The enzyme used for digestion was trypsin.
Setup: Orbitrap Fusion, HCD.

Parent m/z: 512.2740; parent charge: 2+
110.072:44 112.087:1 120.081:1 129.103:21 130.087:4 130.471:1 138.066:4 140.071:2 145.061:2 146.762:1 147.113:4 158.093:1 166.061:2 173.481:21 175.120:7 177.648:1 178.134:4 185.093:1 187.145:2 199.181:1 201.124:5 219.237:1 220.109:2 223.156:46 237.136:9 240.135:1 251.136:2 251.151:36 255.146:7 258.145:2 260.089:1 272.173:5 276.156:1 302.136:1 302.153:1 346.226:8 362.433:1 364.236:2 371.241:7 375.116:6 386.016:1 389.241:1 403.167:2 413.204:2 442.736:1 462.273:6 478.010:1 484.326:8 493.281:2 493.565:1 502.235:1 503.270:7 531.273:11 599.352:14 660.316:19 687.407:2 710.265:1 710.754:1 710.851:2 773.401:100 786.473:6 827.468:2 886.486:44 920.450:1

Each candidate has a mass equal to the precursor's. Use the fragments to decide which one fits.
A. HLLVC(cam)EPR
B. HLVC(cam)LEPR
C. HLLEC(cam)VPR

It is C, HLLEC(cam)VPR.

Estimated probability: 0.99
Fragment assignments:
- 110.07: imm. H
- 112.09: imm. R-17
- 158.09: y1-17
- 175.12: y1
- 223.16: a2
- 251.15: b2
- 255.15: y2-17
- 272.17: y2
- 346.23: b3-18
- 364.24: b3
- 371.24: y3
- 403.17: internal-LEC(cam)
- 493.28: b4
- 502.24: internal-LEC(cam)V
- 503.27: p-18^2
- 531.27: y4
- 660.32: y5
- 773.40: y6
- 886.49: y7